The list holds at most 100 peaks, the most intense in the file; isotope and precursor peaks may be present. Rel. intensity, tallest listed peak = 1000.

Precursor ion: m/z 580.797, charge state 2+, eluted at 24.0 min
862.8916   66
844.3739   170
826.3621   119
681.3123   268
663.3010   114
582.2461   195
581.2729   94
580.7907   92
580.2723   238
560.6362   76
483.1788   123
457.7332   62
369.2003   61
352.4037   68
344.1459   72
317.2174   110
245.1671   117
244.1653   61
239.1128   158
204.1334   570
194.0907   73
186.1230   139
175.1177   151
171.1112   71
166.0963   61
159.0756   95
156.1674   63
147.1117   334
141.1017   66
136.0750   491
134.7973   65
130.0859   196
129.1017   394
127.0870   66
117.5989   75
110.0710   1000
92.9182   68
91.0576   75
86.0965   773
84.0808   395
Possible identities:
1. HTDEVVYIGK (confidence 99%)
Mods: none
Formula: C52H81N13O17
Calculated monoisotopic mass: 1159.5873 Da
Share of listed intensity explained: 72%
Cleavages seen: 6 of 9
Protein's organism: Nitrospira moscoviensis
Observed mass: 1159.579 Da
Marked peaks: 147.1117: y1, 204.1334: y2, 317.2174: y3, 239.1128: b2, 483.1788: b4, 681.3123: b6, 844.3739: b7, 129.1017: y1-H2O, 130.0859: y1-NH3, 186.1230: y2-H2O, 663.3010: b6-H2O, 826.3621: b7-H2O, 171.1112: internal IG, 84.0808: K-NH3 immonium, 86.0965: L/I immonium, 110.0710: H immonium, 136.0750: Y immonium

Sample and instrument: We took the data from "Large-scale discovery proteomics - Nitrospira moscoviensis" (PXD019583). Sample origin: Nitrospira moscoviensis. Sample conditions: run type: fraction series; strain: M-1; genome: NZ_CP011801.1; material: cells; medium: NOB mineral salts medium with nitrite; setting: membrane bioreactor, steady state; extract: soluble protein fraction, high pH reversed-phase fractionated; fraction: high pH fraction 2. Enzyme: trypsin. Tandem mass spectra were obtained on Q Exactive.